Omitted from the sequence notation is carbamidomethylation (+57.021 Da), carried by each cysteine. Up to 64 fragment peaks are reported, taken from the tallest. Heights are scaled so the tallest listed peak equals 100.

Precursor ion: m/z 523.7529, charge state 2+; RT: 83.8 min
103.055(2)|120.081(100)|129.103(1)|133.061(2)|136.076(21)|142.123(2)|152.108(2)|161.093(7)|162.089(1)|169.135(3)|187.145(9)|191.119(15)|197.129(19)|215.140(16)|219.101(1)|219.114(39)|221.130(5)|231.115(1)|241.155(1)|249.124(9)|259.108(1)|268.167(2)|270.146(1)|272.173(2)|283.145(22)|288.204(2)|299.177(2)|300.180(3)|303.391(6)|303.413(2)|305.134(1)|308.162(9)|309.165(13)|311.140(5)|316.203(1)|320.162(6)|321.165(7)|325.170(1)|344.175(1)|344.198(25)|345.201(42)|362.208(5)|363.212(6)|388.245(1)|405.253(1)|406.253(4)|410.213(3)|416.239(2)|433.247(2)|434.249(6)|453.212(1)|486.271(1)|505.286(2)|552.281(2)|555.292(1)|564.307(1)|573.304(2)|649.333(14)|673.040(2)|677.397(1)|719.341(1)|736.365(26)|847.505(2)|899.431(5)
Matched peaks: {"y3 +RDY": 453.212, "y4 +V": 552.281, "y5 +P": 649.333, "y5(2+)": 325.170, "y6 +S": 736.365, "y7 +Y": 899.431, "b2 +FY": 311.140, "y6-NH3": 719.341, "a2": 283.145, "immonium F": 120.081, "immonium Y": 136.076}
Plausible peptides:
  FYSPVRDY [probable, 85%]
Molecular formula: C50H67N11O14; Monoisotopic mass: 1045.4869 Da; Precursor mass error: +4.2 ppm; Backbone bonds with an ion: 5 of 7; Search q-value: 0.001; Protein match: GEO09626p1 (ND-MLRQ, Q8SYJ2); Precursor neutral mass: 1045.491 Da; Cleavage: one end was not made by the enzyme; Order not shown by the fragments: R6-Y8

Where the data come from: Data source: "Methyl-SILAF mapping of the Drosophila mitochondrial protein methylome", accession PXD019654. Sample from Drosophila melanogaster. Peptides were generated by digestion with trypsin. Fragmentation | HCD.